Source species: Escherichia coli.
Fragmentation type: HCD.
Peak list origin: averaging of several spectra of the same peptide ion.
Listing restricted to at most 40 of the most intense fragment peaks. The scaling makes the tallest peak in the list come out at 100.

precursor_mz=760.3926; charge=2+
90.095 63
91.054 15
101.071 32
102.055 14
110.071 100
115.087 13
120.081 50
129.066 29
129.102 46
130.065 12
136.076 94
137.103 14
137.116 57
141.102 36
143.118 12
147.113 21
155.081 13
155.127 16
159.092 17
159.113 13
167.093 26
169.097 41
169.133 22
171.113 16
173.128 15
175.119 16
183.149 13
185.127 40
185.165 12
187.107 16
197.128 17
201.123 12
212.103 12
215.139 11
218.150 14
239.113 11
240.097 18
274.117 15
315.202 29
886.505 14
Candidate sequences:
1. SNPATYTGVFTPVR(+10.01)	60%
Interpreted peaks:
185.127	y1
886.505	y8
120.081	F immonium
136.076	Y immonium